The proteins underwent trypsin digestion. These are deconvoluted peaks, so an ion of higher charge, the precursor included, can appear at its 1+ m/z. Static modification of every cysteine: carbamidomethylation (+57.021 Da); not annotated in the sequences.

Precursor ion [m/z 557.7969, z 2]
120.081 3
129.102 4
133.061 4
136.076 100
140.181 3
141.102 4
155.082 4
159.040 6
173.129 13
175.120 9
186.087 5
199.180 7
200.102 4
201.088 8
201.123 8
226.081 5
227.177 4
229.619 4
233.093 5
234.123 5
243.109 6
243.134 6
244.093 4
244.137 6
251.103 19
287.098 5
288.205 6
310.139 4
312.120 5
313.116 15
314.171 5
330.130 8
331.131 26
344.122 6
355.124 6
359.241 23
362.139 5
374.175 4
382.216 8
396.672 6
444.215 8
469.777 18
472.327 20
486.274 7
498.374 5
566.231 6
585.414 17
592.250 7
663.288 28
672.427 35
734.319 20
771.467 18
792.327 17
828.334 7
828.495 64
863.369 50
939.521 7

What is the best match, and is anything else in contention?
[Carbamyl]-DQGGEILALR, 90%

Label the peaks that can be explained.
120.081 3 unknown
129.102 4 unknown
133.061 4 unknown
136.076 100 unknown
140.181 3 unknown
141.102 4 unknown
155.082 4 unknown
159.040 6 b(1)+
173.129 13 unknown
175.120 9 y(1)+
186.087 5 unknown
199.180 7 unknown
200.102 4 unknown
201.088 8 unknown
201.123 8 unknown
226.081 5 internal-GGE-H2O
227.177 4 unknown
229.619 4 unknown
233.093 5 unknown
234.123 5 unknown
243.109 6 internal-QGG
243.134 6 unknown
244.093 4 internal-GGE
244.137 6 unknown
251.103 19 unknown
287.098 5 b(2)+
288.205 6 y(2)+
310.139 4 unknown
312.120 5 unknown
313.116 15 unknown
314.171 5 unknown
330.130 8 unknown
331.131 26 unknown
344.122 6 b(3)+
355.124 6 unknown
359.241 23 y(3)+
362.139 5 unknown
374.175 4 unknown
382.216 8 unknown
396.672 6 unknown
444.215 8 unknown
469.777 18 y(9)-H2O++
472.327 20 y(4)+
486.274 7 unknown
498.374 5 unknown
566.231 6 unknown
585.414 17 y(5)+
592.250 7 unknown
663.288 28 unknown
672.427 35 unknown
734.319 20 unknown
771.467 18 y(7)+
792.327 17 unknown
828.334 7 unknown
828.495 64 y(8)+
863.369 50 unknown
939.521 7 y(9)-NH3+

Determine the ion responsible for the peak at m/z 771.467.
The peak at m/z 771.467 comes from y(7)+, that is, the last 7 residues (GEILALR), charge 1+.